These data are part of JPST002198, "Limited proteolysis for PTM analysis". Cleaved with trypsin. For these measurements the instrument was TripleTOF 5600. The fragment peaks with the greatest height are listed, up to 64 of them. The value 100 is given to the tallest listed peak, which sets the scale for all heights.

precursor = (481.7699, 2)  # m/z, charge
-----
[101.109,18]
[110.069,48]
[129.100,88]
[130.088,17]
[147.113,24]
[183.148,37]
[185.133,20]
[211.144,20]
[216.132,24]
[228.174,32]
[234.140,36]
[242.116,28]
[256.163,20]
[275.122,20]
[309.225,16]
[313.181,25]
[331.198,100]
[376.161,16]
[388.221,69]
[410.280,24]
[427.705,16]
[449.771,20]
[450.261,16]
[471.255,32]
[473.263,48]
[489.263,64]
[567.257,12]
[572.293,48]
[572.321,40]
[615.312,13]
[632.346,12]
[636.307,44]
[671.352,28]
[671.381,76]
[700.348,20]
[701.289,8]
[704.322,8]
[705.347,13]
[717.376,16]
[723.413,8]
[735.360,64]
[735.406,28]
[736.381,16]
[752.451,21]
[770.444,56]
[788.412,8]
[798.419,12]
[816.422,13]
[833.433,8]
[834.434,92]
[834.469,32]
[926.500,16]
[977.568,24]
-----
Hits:
1. KVVM[Oxidation]TGPSK 0.99
Intensity explained: 58%
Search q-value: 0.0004
Measured neutral mass: 961.525 Da
Interpreted peaks:
101.109,a1
129.100,y1-H2O
130.088,y1-NH3
147.113,y1
211.144,b2-NH3
216.132,y2-H2O
228.174,b2
234.140,y2
309.225,b3-H2O
313.181,y3-H2O
331.198,y3
388.221,y4
449.771,p-CH4SO++
471.255,y5-H2O
473.263,p-NH3++
489.263,y5
615.312,b6-NH3
632.346,b6
636.307,y6
735.360,y7
770.444,y8-CH4SO
798.419,b8-H2O
816.422,b8
834.434,y8